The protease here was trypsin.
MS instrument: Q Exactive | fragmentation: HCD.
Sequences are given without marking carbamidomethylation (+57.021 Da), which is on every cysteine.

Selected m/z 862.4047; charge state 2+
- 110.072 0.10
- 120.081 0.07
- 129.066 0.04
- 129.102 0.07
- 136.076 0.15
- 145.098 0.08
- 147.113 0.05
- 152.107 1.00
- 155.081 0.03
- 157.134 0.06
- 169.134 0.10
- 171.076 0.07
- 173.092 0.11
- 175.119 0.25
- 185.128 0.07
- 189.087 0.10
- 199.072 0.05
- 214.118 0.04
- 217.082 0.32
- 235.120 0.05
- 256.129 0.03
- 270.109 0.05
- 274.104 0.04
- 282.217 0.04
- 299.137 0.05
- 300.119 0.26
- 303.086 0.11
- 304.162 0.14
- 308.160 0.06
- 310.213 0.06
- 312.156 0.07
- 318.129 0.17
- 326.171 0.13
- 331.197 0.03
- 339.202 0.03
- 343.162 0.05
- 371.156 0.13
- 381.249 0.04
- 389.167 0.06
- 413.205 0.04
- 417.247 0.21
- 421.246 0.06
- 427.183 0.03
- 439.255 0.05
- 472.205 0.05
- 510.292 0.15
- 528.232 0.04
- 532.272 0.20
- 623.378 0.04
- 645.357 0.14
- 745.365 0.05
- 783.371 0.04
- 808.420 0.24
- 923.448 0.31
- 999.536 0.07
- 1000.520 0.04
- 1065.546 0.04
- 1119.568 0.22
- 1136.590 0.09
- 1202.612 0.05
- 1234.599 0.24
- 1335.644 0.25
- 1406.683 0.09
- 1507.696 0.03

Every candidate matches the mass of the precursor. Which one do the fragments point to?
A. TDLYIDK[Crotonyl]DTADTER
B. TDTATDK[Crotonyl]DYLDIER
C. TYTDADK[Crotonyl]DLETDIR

B, i.e. TDTATDK[Crotonyl]DYLDIER.

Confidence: 99%
Peaks accounted for: 136.076 (immonium Y) | 145.098 (TA-CO internal) | 155.081 (TA-H2O internal) | 173.092 (TA internal) | 175.119 (y1) | 189.087 (a2) | 199.072 (b2-H2O) | 217.082 (b2) | 300.119 (b3-H2O) | 304.162 (y2) | 312.156 (DK[Crotonyl] internal) | 318.129 (b3) | 371.156 (b4-H2O) | 389.167 (b4) | 413.205 (TDK[Crotonyl] internal) | 417.247 (y3) | 427.183 (DK[Crotonyl]D internal) | 472.205 (b5-H2O) | 528.232 (TDK[Crotonyl]D internal) | 532.272 (y4) | 645.357 (y5) | 745.365 (y12-H2O++) | 808.420 (y6) | 923.448 (y7) | 1119.568 (y8) | 1234.599 (y9) | 1335.644 (y10) | 1406.683 (y11)